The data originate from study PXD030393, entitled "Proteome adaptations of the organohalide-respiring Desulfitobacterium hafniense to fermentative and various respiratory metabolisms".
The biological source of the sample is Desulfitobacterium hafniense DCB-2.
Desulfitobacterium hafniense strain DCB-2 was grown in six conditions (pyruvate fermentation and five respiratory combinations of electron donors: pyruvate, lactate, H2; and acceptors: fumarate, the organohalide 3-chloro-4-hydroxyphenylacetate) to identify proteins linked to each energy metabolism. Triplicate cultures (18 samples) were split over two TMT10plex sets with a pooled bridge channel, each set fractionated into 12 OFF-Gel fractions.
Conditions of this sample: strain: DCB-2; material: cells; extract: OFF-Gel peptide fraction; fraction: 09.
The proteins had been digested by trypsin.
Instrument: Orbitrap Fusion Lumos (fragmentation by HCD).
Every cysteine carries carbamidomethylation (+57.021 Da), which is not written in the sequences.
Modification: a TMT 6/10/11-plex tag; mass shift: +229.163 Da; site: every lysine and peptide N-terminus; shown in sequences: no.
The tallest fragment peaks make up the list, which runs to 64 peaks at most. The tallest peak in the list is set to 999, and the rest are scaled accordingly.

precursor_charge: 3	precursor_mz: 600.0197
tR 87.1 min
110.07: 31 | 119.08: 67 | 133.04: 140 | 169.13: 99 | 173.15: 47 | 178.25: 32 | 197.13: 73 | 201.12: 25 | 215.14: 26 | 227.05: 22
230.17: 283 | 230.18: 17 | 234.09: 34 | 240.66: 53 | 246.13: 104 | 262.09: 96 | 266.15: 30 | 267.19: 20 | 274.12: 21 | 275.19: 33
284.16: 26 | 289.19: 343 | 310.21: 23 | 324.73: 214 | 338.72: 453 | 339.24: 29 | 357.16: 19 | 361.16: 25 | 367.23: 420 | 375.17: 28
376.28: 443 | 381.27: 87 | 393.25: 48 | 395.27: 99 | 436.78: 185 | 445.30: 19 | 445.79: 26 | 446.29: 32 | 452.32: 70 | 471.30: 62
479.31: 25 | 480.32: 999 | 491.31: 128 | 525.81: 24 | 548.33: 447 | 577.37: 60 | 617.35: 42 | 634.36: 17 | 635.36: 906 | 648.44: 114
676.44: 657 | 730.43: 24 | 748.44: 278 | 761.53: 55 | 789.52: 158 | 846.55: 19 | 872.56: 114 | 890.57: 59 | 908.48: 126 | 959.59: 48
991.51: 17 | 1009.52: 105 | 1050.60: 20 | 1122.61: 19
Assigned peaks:
- 110.07: immonium H
- 133.04: immonium C(cam)
- 169.13: int. PV-CO
- 197.13: int. PV
- 201.12: int. LS
- 215.14: int. IT
- 230.17: intact tag
- 234.09: int. TC-CO
- 240.66: b2^2+
- 246.13: int. CL-CO
- 262.09: int. TC
- 266.15: y3-NH3^2+
- 274.12: int. CL
- 289.19: b3^2+
- 310.21: int. LPV
- 338.72: b4^2+
- 339.24: a1
- 357.16: int. ITC-H2O
- 361.16: int. CLS
- 367.23: b1
- 375.17: int. ITC
- 376.28: y1
- 395.27: b5^2+
- 436.78: b6-H2O^2+
- 445.79: b6^2+
- 452.32: a2
- 480.32: b2
- 491.31: y2
- 525.81: b7^2+
- 548.33: y3
- 577.37: b3
- 617.35: y4-H2O
- 635.36: y4
- 648.44: a4
- 676.44: b4
- 730.43: y5-H2O
- 748.44: y5
- 761.53: a5
- 789.52: b5
- 872.56: b6-H2O
- 890.57: b6
- 908.48: y6
- 991.51: y7-H2O
- 1009.52: y7
- 1050.60: b7
- 1122.61: y8
Rank 1: HLPVITCLSGDK
P(correct): 0.99
Modifications: only the fixed ones
Formula: C74[13C]8H138N18[15N]2O22S
Monoisotopic mass: 1797.0224 Da
Share of listed intensity explained: 90%
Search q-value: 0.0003
Protein: CO-methylating acetyl-CoA synthase (Dhaf_2797, B8FXA2)
Residues: 61-72
Residues whose order the peaks leave open: none